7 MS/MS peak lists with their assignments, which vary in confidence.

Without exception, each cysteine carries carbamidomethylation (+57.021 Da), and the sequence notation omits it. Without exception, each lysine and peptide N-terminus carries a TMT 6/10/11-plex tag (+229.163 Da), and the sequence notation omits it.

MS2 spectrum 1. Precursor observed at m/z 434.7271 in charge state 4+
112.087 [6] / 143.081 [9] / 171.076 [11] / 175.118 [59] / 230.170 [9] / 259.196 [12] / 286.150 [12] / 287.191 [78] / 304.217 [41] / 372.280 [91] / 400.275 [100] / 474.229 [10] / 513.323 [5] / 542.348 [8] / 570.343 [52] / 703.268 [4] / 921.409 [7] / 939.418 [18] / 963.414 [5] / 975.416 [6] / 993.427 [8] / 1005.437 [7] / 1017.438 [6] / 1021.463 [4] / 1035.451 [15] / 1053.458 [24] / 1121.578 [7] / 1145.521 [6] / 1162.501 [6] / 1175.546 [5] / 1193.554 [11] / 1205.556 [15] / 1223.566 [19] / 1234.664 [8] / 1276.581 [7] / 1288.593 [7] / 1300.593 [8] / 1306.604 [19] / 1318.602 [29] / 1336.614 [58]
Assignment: unidentified

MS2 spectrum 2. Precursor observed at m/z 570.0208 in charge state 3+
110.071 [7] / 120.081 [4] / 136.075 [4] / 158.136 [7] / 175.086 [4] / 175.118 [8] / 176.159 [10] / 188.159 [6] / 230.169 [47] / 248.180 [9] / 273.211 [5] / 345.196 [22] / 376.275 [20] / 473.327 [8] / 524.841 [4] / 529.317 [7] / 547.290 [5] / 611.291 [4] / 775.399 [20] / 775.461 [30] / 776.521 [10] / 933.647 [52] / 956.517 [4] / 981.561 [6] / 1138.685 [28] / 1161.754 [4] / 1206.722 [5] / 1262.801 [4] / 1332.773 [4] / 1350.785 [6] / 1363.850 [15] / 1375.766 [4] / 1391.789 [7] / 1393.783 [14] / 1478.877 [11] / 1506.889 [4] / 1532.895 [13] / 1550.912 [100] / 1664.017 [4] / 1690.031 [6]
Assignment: not identified

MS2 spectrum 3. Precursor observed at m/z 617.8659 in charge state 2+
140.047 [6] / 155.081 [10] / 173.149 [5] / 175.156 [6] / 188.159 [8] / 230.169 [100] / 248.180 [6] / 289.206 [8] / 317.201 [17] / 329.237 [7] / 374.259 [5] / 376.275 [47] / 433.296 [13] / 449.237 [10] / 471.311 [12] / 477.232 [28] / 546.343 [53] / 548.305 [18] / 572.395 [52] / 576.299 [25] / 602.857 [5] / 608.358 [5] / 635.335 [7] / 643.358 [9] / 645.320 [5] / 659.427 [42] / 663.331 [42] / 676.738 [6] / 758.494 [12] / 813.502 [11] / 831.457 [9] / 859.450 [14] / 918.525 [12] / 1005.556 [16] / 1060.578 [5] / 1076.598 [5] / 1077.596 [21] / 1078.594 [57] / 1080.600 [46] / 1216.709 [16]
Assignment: no reliable match

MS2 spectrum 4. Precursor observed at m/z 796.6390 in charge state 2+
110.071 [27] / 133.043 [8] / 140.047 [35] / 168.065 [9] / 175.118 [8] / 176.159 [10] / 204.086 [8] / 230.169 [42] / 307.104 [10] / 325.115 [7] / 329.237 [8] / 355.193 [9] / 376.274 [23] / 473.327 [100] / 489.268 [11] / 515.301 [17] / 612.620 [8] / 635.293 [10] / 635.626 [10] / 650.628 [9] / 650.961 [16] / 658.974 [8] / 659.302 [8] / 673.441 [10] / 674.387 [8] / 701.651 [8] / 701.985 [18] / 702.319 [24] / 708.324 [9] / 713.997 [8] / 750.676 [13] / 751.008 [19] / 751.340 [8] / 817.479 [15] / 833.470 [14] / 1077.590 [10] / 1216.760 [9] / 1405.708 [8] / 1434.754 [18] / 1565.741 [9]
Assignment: unknown

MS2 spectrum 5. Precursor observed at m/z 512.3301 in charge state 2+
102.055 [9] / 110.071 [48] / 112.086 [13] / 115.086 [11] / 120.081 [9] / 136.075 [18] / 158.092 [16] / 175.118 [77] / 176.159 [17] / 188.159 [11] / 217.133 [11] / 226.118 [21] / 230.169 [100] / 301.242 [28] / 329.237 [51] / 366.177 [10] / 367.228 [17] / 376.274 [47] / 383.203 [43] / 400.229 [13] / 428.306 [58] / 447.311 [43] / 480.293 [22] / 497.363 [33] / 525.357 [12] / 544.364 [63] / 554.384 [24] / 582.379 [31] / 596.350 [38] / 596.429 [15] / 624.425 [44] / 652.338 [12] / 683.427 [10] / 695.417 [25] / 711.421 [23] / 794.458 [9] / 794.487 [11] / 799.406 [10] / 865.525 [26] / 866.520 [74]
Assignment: VVPVPQR (favoured, 75%)
Ions assigned:
102.055 [9] (unknown) / 110.071 [48] (unknown) / 112.086 [13] (immonium R-NH3) / 115.086 [11] (unknown) / 120.081 [9] (unknown) / 136.075 [18] (unknown) / 158.092 [16] (y1-NH3) / 175.118 [77] (y1) / 176.159 [17] (unknown) / 188.159 [11] (unknown) / 217.133 [11] (unknown) / 226.118 [21] (unknown) / 230.169 [100] (cleaved tag) / 301.242 [28] (a1) / 329.237 [51] (b1) / 366.177 [10] (unknown) / 367.228 [17] (unknown) / 376.274 [47] (unknown) / 383.203 [43] (y3-NH3) / 400.229 [13] (y3) / 428.306 [58] (b2) / 447.311 [43] (unknown) / 480.293 [22] (unknown) / 497.363 [33] (a3) / 525.357 [12] (b3) / 544.364 [63] (unknown) / 554.384 [24] (unknown) / 582.379 [31] (unknown) / 596.350 [38] (y5) / 596.429 [15] (a4) / 624.425 [44] (b4) / 652.338 [12] (unknown) / 683.427 [10] (unknown) / 695.417 [25] (y6) / 711.421 [23] (unknown) / 794.458 [9] (unknown) / 794.487 [11] (unknown) / 799.406 [10] (unknown) / 865.525 [26] (unknown) / 866.520 [74] (unknown)

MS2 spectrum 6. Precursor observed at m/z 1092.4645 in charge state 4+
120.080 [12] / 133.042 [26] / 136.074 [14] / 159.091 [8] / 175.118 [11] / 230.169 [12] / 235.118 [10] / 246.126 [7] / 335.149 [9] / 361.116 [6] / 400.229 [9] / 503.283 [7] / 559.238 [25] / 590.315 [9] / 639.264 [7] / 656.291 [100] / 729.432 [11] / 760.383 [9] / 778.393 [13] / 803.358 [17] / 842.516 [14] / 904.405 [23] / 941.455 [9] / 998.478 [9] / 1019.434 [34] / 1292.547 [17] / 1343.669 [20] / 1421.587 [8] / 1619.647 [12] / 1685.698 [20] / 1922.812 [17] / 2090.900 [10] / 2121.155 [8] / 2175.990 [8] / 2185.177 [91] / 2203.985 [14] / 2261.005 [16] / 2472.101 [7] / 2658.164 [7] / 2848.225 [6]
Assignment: CLSSTYGCCWDFRPALGPNGEGCAECIDTFPHSCR (secure, 99%)
Precursor error: -3.0 ppm | Backbone bonds with an ion: 21 of 34 | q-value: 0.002 | Residues whose order the peaks leave open: C1-L2, S4-T5, C8-D11, F12-R13, P14-A15, P18-N19, G20-E21, G22-A24, C26-I27, H32-S33
Ions assigned:
120.080 [12] (immonium F) / 133.042 [26] (immonium C(cam)) / 136.074 [14] (immonium Y) / 159.091 [8] (immonium W) / 175.118 [11] (y1) / 230.169 [12] (cleaved tag) / 235.118 [10] (internal PH) / 246.126 [7] (unknown) / 335.149 [9] (y2) / 361.116 [6] (internal CAE) / 400.229 [9] (unknown) / 503.283 [7] (b2) / 559.238 [25] (y4) / 590.315 [9] (b3) / 639.264 [7] (y5-NH3) / 656.291 [100] (y5) / 729.432 [11] (unknown) / 760.383 [9] (b5-H2O) / 778.393 [13] (b5) / 803.358 [17] (y6) / 842.516 [14] (unknown) / 904.405 [23] (y7) / 941.455 [9] (b6) / 998.478 [9] (b7) / 1019.434 [34] (y8) / 1292.547 [17] (y10) / 1343.669 [20] (unknown) / 1421.587 [8] (y11) / 1619.647 [12] (b11) / 1685.698 [20] (unknown) / 1922.812 [17] (b13) / 2090.900 [10] (b15) / 2121.155 [8] (unknown) / 2175.990 [8] (a16) / 2185.177 [91] (unknown) / 2203.985 [14] (b16) / 2261.005 [16] (b17) / 2472.101 [7] (b19) / 2658.164 [7] (b21) / 2848.225 [6] (unknown)

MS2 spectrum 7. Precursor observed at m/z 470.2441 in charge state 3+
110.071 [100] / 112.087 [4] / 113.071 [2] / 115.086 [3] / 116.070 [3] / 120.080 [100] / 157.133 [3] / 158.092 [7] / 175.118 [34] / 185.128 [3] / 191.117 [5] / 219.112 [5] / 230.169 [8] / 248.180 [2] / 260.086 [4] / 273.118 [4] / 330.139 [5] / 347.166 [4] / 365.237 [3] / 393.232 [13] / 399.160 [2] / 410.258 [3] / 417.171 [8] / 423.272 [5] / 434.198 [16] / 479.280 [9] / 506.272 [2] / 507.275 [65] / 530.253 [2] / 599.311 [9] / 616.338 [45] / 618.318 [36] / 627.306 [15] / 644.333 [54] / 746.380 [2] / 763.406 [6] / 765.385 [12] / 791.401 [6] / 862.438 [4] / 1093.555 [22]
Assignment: YNHFALSGDR (secure, 99%)
Precursor error: +0.5 ppm | Backbone bonds with an ion: 8 of 9 | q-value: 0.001 | Residues whose order the peaks leave open: G8-D9
Ions assigned:
110.071 [100] (immonium H) / 112.087 [4] (immonium R-NH3) / 113.071 [2] (unknown) / 115.086 [3] (unknown) / 116.070 [3] (unknown) / 120.080 [100] (immonium F) / 157.133 [3] (internal AL-CO) / 158.092 [7] (y1-NH3) / 175.118 [34] (y1) / 185.128 [3] (internal AL) / 191.117 [5] (internal FA-CO) / 219.112 [5] (internal FA) / 230.169 [8] (cleaved tag) / 248.180 [2] (unknown) / 260.086 [4] (internal SGD) / 273.118 [4] (y2-NH3) / 330.139 [5] (y3-NH3) / 347.166 [4] (y3) / 365.237 [3] (a1) / 393.232 [13] (b1) / 399.160 [2] (unknown) / 410.258 [3] (unknown) / 417.171 [8] (y4-NH3) / 423.272 [5] (unknown) / 434.198 [16] (y4) / 479.280 [9] (a2) / 506.272 [2] (unknown) / 507.275 [65] (b2) / 530.253 [2] (y5-NH3) / 599.311 [9] (unknown) / 616.338 [45] (a3) / 618.318 [36] (y6) / 627.306 [15] (b3-NH3) / 644.333 [54] (b3) / 746.380 [2] (unknown) / 763.406 [6] (a4) / 765.385 [12] (y7) / 791.401 [6] (b4) / 862.438 [4] (b5) / 1093.555 [22] (unknown)

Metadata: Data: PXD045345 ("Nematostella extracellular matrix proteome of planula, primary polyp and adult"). Sample: Nematostella vectensis. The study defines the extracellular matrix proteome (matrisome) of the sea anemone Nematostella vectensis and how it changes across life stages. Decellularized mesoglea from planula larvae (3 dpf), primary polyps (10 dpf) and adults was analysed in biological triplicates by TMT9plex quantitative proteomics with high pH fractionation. Proteolytic enzyme: trypsin. Recorded on Q Exactive.